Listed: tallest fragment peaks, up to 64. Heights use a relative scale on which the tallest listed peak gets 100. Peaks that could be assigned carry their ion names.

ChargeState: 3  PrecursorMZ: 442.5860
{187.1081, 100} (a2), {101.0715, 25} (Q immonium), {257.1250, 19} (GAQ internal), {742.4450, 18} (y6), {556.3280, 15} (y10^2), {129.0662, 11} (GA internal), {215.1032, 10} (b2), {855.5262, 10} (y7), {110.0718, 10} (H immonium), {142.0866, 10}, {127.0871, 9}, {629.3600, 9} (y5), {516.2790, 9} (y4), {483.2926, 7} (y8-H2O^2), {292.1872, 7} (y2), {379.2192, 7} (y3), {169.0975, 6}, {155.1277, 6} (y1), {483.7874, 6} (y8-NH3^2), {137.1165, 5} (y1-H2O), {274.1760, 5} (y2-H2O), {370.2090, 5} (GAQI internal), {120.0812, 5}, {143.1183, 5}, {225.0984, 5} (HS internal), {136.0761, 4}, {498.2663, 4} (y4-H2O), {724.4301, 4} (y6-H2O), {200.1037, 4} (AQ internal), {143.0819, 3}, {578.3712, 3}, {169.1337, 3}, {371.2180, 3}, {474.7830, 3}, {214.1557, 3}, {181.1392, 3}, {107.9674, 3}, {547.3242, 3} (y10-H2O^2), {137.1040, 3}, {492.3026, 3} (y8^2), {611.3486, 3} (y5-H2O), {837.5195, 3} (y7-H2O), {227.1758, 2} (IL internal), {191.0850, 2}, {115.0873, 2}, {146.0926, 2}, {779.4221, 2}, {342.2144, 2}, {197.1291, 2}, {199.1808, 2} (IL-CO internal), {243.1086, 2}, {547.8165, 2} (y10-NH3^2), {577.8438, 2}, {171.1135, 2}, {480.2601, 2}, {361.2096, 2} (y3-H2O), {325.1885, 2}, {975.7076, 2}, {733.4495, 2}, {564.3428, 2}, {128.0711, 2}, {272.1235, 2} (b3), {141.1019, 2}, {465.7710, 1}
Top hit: DVGAQILLHSHK[Label:13C(6)15N(2)]
Assignment confidence: almost certain
Mods: a heavy SILAC label on K12; Elemental formula: C52[13C]6H96N16[15N]2O17; Monoisotopic mass: 1324.7343 Da; Precursor error: +1.4 ppm; Explained intensity: 77%; Backbone bonds with an ion: 10 of 11; From protein: Cytosolic non-specific dipeptidase (CNDP2, Q96KP4); Species: Homo sapiens; Stretches of unproven order: D1-V2

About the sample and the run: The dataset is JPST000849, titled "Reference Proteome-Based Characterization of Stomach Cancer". The sample was sourced from Homo sapiens. Sample conditions: strain: SNU-1; material: cells; health: stomach cancer; fraction: fraction 7. The protease here was trypsin. The instrument was Q Exactive, and the fragmentation method was HCD.